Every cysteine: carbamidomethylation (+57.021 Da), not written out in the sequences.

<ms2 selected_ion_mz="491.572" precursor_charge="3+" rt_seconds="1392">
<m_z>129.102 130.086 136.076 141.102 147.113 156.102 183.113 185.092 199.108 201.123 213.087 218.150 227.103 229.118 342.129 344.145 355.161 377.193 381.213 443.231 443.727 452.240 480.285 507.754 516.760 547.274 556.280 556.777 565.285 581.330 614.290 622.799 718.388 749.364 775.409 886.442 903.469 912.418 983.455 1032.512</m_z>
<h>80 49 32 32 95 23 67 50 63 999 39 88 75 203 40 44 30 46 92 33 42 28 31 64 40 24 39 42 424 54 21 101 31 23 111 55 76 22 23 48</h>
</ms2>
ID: DLDPEQGHTVYAK
Chance of being right: 99%
Lower-ranked matches: none found
Cleavages seen: 11 of 12; Observed mass: 1471.694 Da
Assignments: y1-H2O at 129.102 | y1-NH3 at 130.086 | imm. Y at 136.076 | y1 at 147.113 | DP-CO internal at 185.092 | PE-CO internal at 199.108 | a2 at 201.123 | DP internal at 213.087 | y2 at 218.150 | PE internal at 227.103 | b2 at 229.118 | DPE internal at 342.129 | b3 at 344.145 | PEQ internal at 355.161 | y10 3+ at 377.193 | y3 at 381.213 | y8-H2O 2+ at 443.231 | y8-NH3 2+ at 443.727 | y8 2+ at 452.240 | y4 at 480.285 | y9-H2O 2+ at 507.754 | y9 2+ at 516.760 | y10-H2O 2+ at 556.280 | y10-NH3 2+ at 556.777 | y10 2+ at 565.285 | y5 at 581.330 | y11-NH3 2+ at 614.290 | y11 2+ at 622.799 | y6 at 718.388 | y7 at 775.409 | y8-NH3 at 886.442 | y8 at 903.469 | y9 at 1032.512

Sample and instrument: Which fragmentation method? HCD. Source: synthetic peptides.